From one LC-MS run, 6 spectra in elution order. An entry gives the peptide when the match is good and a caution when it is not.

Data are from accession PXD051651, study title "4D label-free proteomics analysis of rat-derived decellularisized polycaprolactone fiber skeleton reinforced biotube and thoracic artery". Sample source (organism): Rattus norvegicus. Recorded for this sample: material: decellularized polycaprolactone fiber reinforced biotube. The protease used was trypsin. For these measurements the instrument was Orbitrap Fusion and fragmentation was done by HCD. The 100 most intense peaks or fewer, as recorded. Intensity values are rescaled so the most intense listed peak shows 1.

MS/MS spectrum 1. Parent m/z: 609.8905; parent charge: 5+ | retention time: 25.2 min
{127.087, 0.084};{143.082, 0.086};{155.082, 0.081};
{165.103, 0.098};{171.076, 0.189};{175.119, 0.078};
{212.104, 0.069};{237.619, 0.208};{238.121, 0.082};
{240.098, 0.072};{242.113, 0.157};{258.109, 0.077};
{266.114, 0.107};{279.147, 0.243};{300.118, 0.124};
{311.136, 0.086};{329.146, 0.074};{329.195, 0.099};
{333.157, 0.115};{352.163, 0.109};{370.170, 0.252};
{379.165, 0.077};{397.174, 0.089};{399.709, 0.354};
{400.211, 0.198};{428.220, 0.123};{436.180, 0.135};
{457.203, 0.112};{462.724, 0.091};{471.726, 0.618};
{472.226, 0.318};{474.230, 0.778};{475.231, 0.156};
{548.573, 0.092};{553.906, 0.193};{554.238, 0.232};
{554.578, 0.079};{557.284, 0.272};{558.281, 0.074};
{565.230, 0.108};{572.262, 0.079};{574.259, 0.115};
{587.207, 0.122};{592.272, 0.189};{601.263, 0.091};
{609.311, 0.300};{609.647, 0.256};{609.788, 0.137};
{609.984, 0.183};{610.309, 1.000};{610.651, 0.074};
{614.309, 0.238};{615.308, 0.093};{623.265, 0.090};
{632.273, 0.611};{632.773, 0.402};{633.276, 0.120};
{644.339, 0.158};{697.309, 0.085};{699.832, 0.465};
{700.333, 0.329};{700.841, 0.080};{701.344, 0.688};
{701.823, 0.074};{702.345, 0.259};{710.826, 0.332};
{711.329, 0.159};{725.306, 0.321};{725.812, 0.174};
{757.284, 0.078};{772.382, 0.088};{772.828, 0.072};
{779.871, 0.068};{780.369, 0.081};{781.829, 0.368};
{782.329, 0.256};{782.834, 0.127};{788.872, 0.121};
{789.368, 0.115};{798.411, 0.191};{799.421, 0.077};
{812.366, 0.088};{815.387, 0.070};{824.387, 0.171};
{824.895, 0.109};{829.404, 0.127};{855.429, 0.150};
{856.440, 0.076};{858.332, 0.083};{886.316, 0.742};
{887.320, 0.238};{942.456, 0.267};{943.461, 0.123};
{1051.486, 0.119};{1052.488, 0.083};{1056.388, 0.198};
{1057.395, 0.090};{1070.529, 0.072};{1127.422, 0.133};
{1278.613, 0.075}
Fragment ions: y1+ +R (175.12); y4+ +P[Oxidation]GE (474.23); y4++ (237.62); y6+ +GL (644.34); y8+ +PG (798.41); y8++ (399.71); y9+ +G (855.43); y9++ (428.22); y10+ +S (942.46); y12+ +GA (1070.53); y16++ (699.83); b2+ +GP (155.08); b3+ +S (242.11); b5+ +GA (370.17); b17++ (710.83); b19++ +VG (788.87); b20++ +A (824.39); y4-NH3+ (457.20); y10-H2O++ (462.72); b5-H2O+ (352.16); b17-H2O++ (701.82); b19-H2O++ (779.87); b19-NH3++ (780.37); b20-H2O++ (815.39); a2+ (127.09); internal P[Oxidation]G-CO (143.08); internal P[Oxidation]G (171.08); internal GPG (212.10); internal GEA-H2O (240.10); internal GEA (258.11); internal P[Oxidation]GE (300.12); internal EAGA (329.15); y4++ iso1 (238.12); y8++ iso1 (400.21); y4+ iso1 (475.23); y16++ iso1 (700.33); y16++ iso2 (700.84); b17++ iso1 (711.33); b19++ iso1 (789.37); y8+ iso1 (799.42); b20++ iso1 (824.90); y10+ iso1 (943.46)
Top candidate: GPSGAPGPDGNKGEAGAVGAP[Oxidation]GSAGASGPGGLP[Oxidation]GER
Probability correct: 0.70
Also possible: anything else [0.30]
Measured neutral mass: 3044.416 Da

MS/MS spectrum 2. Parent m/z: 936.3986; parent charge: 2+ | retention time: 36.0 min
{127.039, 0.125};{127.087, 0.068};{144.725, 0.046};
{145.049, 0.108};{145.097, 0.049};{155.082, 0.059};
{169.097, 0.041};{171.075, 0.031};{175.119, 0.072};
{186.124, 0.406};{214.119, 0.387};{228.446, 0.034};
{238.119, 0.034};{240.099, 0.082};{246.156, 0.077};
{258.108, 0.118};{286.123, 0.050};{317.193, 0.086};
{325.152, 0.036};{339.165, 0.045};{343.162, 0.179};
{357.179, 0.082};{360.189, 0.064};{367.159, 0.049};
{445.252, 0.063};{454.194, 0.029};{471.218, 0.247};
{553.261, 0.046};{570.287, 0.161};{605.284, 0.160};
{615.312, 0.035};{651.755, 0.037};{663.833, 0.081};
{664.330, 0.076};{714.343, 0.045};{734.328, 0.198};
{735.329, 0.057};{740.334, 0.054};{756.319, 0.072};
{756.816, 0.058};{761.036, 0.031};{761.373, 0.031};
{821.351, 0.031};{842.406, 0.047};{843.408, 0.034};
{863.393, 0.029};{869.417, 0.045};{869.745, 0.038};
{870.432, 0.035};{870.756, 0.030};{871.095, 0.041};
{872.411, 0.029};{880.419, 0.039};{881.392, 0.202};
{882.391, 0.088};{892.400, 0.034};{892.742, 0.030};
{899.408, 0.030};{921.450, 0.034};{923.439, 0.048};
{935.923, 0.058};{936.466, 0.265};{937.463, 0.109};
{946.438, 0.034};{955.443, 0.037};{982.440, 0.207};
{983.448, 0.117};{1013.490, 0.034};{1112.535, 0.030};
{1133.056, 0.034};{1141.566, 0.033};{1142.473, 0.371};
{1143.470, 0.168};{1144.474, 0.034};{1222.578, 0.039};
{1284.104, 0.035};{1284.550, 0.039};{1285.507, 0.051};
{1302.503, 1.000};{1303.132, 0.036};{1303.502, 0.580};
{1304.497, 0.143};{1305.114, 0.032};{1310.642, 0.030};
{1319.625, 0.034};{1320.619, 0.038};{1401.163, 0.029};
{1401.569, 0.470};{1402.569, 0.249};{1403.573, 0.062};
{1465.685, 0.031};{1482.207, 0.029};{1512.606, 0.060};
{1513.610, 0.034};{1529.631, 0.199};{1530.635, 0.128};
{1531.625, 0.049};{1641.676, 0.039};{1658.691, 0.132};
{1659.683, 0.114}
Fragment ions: y1+ +R (175.12); y2+ +A (246.16); y3+ +A (317.19); y4+ +Q (445.25); y5+ +C[Carbamidomethyl] (605.28); y6+ +E (734.33); y7+ +F (881.39); y8+ +T (982.44); y9+ +C[Carbamidomethyl] (1142.47); y10+ +C[Carbamidomethyl] (1302.50); y10++ (651.76); y11+ +V (1401.57); y12+ +Q (1529.63); b2+ +NV (214.12); b3+ +E (343.16); b4+ +Q (471.22); b5+ +V (570.29); y12-NH3+ (1512.61); y12-H2O++ (756.32); b3-H2O+ (325.15); b4-NH3+ (454.19); b5-NH3+ (553.26); a2+ (186.12); internal EQ-H2O (240.10); internal EQ (258.11); internal VEQ-H2O (339.17); internal VEQ (357.18); y6+ iso1 (735.33); y12-H2O++ iso1 (756.82); y7+ iso1 (882.39); y8+ iso1 (983.45); y9+ iso1 (1143.47); y9+ iso2 (1144.47); y10+ iso1 (1303.50); y10+ iso2 (1304.50); y11+ iso1 (1402.57); y11+ iso2 (1403.57); y12-NH3+ iso1 (1513.61); y12+ iso1 (1530.64)
Top candidate: NVEQVC[Carbamidomethyl]C[Carbamidomethyl]TFEC[Carbamidomethyl]QAAR
Probability correct: 0.99
Molecular formula: C74H118N24O27S3; Cleavages seen: 13 of 14; Measured neutral mass: 1870.783 Da; Order taken from the database: N1-V2

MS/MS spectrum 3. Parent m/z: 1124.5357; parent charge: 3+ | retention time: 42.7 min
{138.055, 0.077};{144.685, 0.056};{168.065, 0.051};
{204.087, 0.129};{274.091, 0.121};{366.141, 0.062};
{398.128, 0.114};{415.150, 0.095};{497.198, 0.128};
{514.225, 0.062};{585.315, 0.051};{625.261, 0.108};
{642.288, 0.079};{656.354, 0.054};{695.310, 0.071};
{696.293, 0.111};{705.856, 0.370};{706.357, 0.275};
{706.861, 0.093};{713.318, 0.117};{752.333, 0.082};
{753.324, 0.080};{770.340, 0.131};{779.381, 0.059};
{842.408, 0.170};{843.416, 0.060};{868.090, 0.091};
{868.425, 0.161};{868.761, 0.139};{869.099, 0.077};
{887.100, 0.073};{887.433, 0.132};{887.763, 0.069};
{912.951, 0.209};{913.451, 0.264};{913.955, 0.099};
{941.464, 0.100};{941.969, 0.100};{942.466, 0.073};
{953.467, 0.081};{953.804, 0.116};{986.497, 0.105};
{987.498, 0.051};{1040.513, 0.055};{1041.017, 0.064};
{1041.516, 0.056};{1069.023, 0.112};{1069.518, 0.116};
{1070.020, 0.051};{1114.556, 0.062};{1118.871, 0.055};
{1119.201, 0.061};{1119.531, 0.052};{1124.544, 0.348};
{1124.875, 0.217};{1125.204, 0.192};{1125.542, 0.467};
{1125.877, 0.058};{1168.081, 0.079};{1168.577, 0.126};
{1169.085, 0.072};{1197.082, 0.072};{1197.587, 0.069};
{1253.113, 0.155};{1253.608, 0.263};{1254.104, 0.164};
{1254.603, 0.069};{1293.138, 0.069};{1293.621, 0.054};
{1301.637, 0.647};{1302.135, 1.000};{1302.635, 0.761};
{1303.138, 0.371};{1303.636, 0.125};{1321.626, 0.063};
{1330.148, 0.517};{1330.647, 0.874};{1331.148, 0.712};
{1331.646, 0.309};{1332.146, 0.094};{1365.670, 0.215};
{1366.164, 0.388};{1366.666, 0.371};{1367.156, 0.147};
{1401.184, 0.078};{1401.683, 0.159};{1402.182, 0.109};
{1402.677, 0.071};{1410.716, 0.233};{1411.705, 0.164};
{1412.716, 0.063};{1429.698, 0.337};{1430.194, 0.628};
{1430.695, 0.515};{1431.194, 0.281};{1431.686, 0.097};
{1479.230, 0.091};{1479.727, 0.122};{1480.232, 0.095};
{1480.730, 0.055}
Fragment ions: no assignments
Top candidate: unknown
Measured neutral mass: 3370.585 Da

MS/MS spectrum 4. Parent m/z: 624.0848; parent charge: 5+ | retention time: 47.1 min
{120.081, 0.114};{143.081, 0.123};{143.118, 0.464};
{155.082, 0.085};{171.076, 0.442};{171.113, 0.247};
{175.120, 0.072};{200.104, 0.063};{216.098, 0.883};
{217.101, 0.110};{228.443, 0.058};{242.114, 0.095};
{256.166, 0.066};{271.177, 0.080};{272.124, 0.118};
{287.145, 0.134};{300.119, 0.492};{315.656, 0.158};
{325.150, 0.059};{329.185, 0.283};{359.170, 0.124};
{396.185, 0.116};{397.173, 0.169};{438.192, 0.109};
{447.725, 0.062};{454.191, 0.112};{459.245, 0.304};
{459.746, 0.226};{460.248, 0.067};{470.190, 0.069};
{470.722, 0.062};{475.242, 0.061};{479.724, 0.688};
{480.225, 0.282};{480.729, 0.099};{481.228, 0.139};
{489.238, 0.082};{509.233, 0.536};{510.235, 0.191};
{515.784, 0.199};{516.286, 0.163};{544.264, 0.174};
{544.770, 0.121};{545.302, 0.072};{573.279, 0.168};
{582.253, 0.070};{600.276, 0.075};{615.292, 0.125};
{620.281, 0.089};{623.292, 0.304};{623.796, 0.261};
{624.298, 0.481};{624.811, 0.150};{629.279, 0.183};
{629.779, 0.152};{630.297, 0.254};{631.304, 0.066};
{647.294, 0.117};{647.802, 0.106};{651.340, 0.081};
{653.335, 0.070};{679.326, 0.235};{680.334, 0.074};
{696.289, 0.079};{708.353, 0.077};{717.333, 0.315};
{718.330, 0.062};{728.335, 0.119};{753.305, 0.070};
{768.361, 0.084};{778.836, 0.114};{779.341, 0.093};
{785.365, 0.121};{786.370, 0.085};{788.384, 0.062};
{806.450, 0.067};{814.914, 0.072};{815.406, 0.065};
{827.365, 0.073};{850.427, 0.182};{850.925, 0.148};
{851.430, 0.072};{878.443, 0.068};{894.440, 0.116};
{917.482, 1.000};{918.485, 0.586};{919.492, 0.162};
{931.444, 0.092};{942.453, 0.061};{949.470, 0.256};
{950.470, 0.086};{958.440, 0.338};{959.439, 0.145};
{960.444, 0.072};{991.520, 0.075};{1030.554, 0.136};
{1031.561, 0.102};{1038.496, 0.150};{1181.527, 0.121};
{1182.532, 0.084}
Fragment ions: y1+ +R (175.12); y5+ (573.28); y5++ (287.15); y6+ +G (630.30); y6++ (315.66); y7+ +S (717.33); y7++ (359.17); y10+ +P[Oxidation]GA (958.44); y10++ (479.72); y13++ +P[Oxidation]GE (629.28); y16++ +P[Oxidation]GE (778.84); y17++ +P (827.37); b2+ +GL (171.11); y7-CH4SO+ (653.34); y10-CH4SO+ (894.44); y10-CH4SO++ (447.73); y10-H2O++ (470.72); y13-H2O++ (620.28); a2+ (143.12); a3+ (256.17); internal GAS (216.10); internal P[Oxidation]GA (242.11); internal P[Oxidation]GE (300.12); internal GPP[Oxidation]G (325.15); internal P[Oxidation]GPQ (396.19); internal PP[Oxidation]GE (397.17); internal P[Oxidation]GEP[Oxidation]G (470.19); internal P[Oxidation]GPP[Oxidation]GA (509.23); internal P[Oxidation]GPQGF (600.28); internal PQGFQG (615.29); immonium F (120.08); internal GAS iso1 (217.10); y10++ iso1 (480.23); y10++ iso2 (480.73); internal P[Oxidation]GPP[Oxidation]GA iso1 (510.24); y13++ iso1 (629.78); y6+ iso1 (631.30); y16++ iso1 (779.34); y10+ iso1 (959.44); y10+ iso2 (960.44)
Top candidate: GLP[Oxidation]GPP[Oxidation]GAP[Oxidation]GPQGFQGPP[Oxidation]GEP[Oxidation]GEP[Oxidation]GASGPM[Oxidation]GPR
Probability correct: 0.25
Also possible: GLP[Oxidation]GPPGAP[Oxidation]GP[Oxidation]QGFQGPP[Oxidation]GEP[Oxidation]GEP[Oxidation]GASGPM[Oxidation]GPR [0.05]; anything else [0.70]
Same sequence; the site is what is uncertain.
Measured neutral mass: 3115.388 Da

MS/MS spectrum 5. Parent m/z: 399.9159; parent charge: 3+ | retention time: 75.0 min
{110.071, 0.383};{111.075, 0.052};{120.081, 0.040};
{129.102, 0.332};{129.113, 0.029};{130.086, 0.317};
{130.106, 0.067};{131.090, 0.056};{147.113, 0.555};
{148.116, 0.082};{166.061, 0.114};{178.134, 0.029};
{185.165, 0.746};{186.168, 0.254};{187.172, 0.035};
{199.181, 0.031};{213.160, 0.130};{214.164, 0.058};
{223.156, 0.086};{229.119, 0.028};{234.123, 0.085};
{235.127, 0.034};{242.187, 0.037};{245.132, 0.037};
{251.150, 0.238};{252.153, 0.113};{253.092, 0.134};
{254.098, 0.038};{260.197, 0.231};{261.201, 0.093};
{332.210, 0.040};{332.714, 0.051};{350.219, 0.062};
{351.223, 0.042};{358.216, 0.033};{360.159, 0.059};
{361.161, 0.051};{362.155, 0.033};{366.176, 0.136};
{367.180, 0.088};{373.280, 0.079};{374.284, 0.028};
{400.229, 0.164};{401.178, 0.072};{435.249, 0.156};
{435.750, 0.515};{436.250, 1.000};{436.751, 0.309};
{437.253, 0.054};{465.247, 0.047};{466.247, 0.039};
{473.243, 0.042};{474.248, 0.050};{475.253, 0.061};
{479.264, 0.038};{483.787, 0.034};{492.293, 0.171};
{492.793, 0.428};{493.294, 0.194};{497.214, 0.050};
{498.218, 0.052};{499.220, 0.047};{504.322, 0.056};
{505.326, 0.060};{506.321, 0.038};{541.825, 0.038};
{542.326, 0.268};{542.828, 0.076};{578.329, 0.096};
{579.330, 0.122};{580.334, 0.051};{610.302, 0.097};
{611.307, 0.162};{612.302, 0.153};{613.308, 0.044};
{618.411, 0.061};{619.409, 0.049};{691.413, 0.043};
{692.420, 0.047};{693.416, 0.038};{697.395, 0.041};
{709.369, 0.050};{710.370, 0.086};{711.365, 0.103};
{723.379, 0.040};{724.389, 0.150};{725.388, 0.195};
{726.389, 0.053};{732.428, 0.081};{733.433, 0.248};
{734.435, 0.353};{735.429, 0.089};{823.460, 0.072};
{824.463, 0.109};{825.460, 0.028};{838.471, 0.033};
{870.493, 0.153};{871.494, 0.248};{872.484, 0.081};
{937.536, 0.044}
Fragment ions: y1+ +K (147.11); y2+ +L (260.20); y3+ +L (373.28); y4+ +M (504.32); y6+ +DI (732.43); y7++ +H (435.25); b2+ +LV (213.16); b5+ +LHD (578.33); b6+ +I (691.41); y1-H2O+ (129.10); y1-NH3+ (130.09); y2-H2O+ (242.19); a2+ (185.17); internal VLH (350.22); internal IML (358.22); internal DIM (360.16); internal LHD (366.18); internal VLHD (465.25); internal DIML (473.24); internal LHDI (479.26); internal HDIM (497.21); immonium H (110.07); immonium H iso1 (111.08); y1-H2O+ iso1 (130.11); y1-NH3+ iso1 (131.09); y1+ iso1 (148.12); a2+ iso1 (186.17); a2+ iso2 (187.17); y2+ iso1 (261.20); y3+ iso1 (374.28); y7++ iso1 (435.75); y7++ iso2 (436.25); y7++ iso3 (436.75); y4+ iso1 (505.33); b5+ iso1 (579.33); b5+ iso2 (580.33); b6+ iso1 (692.42); y6+ iso1 (733.43); y6+ iso2 (734.44)
Top candidate: LVLHDIMLLK via the M+3 peak
Probability correct: 0.99
Molecular formula: C56H99N13O13S; Cleavages seen: 8 of 9; Measured neutral mass: 1196.726 Da (M+3 peak); Order taken from the database: L1-V2

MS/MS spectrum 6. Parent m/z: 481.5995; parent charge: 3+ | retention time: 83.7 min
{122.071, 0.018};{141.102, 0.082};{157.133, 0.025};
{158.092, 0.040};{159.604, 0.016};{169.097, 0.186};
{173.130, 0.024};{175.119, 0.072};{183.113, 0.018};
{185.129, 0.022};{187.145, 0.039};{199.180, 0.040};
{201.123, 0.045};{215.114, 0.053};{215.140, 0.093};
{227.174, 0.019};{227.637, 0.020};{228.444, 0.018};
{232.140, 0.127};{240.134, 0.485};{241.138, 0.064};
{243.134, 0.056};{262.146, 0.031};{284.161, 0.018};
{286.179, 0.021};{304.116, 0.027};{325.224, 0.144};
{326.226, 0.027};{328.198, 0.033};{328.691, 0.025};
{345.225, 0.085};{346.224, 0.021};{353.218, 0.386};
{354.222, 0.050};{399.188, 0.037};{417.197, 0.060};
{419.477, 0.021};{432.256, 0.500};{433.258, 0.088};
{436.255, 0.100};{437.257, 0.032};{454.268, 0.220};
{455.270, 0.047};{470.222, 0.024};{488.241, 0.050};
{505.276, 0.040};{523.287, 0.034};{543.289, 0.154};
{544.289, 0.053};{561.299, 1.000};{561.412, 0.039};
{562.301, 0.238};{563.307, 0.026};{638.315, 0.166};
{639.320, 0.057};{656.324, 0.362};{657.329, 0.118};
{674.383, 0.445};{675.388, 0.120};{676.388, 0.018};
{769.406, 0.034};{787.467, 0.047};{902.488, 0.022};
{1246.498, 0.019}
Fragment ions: y1+ +R (175.12); y2+ +G (232.14); y3+ +L (345.23); y4+ +S (432.26); y5+ +E (561.30); y6+ +L (674.38); y7+ +L (787.47); y8+ +D (902.49); b2+ +[Delta:H(2)C(2)]-AA (169.10); b3+ +A (240.13); b4+ +I (353.22); b5+ +T (454.27); b7+ +SD (656.32); b8+ +L (769.41); y1-NH3+ (158.09); y2-NH3+ (215.11); y3-NH3+ (328.20); y5-H2O+ (543.29); y6-H2O++ (328.69); b5-H2O+ (436.26); b6-H2O+ (523.29); b7-H2O+ (638.32); a2+ (141.10); a4+ (325.22); internal AI-CO (157.13); internal SL-CO (173.13); internal SL-H2O (183.11); internal AI (185.13); internal IT-CO (187.15); internal LL-CO (199.18); internal SL (201.12); internal IT (215.14); internal LL (227.17); internal LE (243.13); internal TSD (304.12); internal ITSD (417.20); b3+ iso1 (241.14); a4+ iso1 (326.23); b4+ iso1 (354.22); y4+ iso1 (433.26); b5-H2O+ iso1 (437.26); b5+ iso1 (455.27); y5-H2O+ iso1 (544.29); y5+ iso1 (562.30); y5+ iso2 (563.31); b7-H2O+ iso1 (639.32); b7+ iso1 (657.33); y6+ iso1 (675.39); y6+ iso2 (676.39)
Top candidate: [Delta:H(2)C(2)]-AAAITSDLLESLGR
Probability correct: 0.90
Cleavages seen: 12 of 13; Measured neutral mass: 1441.777 Da; Order taken from the database: A1-A2